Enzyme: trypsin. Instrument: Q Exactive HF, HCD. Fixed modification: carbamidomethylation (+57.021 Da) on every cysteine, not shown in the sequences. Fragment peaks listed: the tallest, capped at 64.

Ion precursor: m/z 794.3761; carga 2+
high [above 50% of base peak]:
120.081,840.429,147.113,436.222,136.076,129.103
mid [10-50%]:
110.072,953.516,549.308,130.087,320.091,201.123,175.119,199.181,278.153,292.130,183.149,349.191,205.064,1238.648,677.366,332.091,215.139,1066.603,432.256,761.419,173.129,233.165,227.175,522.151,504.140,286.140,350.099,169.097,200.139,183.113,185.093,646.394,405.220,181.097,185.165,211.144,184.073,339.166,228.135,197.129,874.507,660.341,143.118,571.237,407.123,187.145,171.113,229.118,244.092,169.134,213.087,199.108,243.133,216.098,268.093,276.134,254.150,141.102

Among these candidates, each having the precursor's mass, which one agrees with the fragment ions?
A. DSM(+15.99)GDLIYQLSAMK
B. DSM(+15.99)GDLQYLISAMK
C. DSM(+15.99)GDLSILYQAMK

Candidate A, DSM(+15.99)GDLIYQLSAMK.

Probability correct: 99%
Ion assignments: 840.429 y7 | 147.113 y1 | 436.222 y4 | 136.076 immonium Y | 129.103 y1-H2O | 953.516 y8 | 549.308 y5 | 130.087 y1-NH3 | 320.091 internal-M(+15.99)GD | 278.153 y2 | 349.191 y3 | 1238.648 y11 | 677.366 y6 | 332.091 b3-H2O | 1066.603 y9 | 522.151 b5 | 504.140 b5-H2O | 286.140 internal-GDL | 350.099 b3 | 660.341 y6-NH3 | 571.237 b6-CH4SO | 407.123 b4